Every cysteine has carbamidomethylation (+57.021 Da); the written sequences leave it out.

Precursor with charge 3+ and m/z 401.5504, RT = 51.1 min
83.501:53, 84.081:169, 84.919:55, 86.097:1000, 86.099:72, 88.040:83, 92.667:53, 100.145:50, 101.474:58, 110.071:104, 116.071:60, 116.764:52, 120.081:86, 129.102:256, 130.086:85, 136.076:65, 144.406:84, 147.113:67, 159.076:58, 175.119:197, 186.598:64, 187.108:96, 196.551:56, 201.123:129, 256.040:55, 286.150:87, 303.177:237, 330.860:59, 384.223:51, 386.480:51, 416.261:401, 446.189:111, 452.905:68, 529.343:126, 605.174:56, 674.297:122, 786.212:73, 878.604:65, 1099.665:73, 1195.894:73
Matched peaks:
175.119,y1
303.177,y2
416.261,y3
529.343,y4
446.189,b4
674.297,b6
286.150,y2-NH3
88.040,a1
84.081,imm(K-NH3)
86.097,imm(L/I)
Top hit: DKSDIDILQR
Reliability: almost certain, 99%
Elemental formula: C50H87N15O19
Mass error: -0.7 ppm
Cleavages seen: 5 of 9
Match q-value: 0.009
From protein: Peroxisomal sarcosine oxidase (PIPOX, A0A671X410)
Residues: 290-299
Organism: Sparus aurata
Measured neutral mass: 1201.629 Da
Residues the ladder does not order: D1-D4, I5-D6

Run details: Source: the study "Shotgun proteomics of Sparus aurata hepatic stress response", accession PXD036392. Sample: Sparus aurata. Conditions of this sample: material: liver; trial: overcrowding; time: 54 days. The digestion used trypsin. What were the spectra measured on? Q Exactive.